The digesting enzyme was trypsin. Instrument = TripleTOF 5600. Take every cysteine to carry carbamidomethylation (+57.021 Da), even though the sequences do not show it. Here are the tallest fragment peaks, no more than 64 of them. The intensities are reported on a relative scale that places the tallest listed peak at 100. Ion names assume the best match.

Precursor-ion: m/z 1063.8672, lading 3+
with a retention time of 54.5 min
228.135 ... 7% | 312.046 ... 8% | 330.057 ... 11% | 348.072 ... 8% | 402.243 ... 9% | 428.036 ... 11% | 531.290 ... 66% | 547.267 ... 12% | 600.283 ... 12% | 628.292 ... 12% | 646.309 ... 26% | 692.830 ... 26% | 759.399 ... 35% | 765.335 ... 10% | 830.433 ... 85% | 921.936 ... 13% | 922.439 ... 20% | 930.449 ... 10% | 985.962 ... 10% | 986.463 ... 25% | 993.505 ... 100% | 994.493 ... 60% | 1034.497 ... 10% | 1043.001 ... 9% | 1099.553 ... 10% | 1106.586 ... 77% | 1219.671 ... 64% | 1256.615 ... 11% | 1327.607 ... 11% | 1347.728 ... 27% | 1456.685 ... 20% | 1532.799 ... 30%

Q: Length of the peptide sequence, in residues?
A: 29 residues in total.

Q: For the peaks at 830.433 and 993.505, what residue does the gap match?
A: The difference is 163.072, which corresponds to tyrosine (Y), residue mass 163.063.

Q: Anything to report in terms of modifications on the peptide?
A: No, nothing to report.

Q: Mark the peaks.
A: [(402.24, "y3 +QVR"), (531.29, "y4 +E"), (646.31, "y5 +D"), (759.40, "y6 +L"), (830.43, "y7 +A"), (993.51, "y8 +Y"), (1106.59, "y9 +L"), (1219.67, "y10 +L"), (1347.73, "y11 +Q"), (1532.80, "y13 +GQ"), (628.29, "b6"), (765.34, "b7 +H"), (547.27, "b10++ +RTA"), (1256.62, "b11 +Y"), (1327.61, "b12 +A"), (692.83, "b13++ +G"), (921.94, "b18++"), (985.96, "b19++ +Q"), (228.14, "int(QV)"), (922.44, "b18++ isotope")]

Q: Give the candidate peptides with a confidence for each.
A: FGGTQHHRTAYAGATTGQQLLYALDEQVR (prob. 0.99)

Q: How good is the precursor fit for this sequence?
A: The theoretical value, m/z 1063.8657, yields a relative error of +1.4 ppm.